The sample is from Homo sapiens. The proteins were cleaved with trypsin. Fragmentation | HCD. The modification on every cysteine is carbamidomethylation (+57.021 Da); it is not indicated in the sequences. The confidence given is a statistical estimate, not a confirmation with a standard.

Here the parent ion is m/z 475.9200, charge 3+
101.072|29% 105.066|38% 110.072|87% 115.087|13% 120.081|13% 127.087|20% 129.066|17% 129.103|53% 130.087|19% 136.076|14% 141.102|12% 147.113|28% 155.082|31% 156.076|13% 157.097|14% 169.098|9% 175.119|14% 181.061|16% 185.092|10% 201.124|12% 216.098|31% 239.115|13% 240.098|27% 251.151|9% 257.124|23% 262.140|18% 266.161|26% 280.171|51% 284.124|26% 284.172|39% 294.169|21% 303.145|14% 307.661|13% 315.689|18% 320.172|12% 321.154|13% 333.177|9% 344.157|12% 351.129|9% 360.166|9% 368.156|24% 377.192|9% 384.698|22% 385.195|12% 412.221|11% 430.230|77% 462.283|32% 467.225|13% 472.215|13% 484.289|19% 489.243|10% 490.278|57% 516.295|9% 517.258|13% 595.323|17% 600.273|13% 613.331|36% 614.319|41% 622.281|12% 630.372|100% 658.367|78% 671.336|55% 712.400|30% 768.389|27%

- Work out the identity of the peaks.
  y1-H2O = 129.103 | y1-NH3 = 130.087 | imm. Y = 136.076 | y1 = 147.113 | y2 = 262.140 | int(PAD) = 284.124 | b5^2 = 294.169 | b2-NH3 = 303.145 | y6^2 = 307.661 | b2 = 320.172 | y3 = 333.177 | b3-NH3 = 360.166 | b3 = 377.192 | y8^2 = 384.698 | y4-H2O = 412.221 | y4 = 430.230 | a4 = 462.283 | b4 = 490.278 | y5 = 517.258 | y6 = 614.319 | a6 = 630.372 | b6 = 658.367 | y7 = 671.336 | y8 = 768.389

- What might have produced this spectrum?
  YRGLPAPGPSPADK (confident, 99%)

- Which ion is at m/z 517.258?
  m/z 517.258 corresponds to y5, i.e. the last 5 residues (SPADK), charge 1+.

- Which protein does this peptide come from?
  Actin nucleation-promoting factor WAS (WAS, P42768), residues 212 to 225.

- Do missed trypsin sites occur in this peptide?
  It contains 1, located after R2.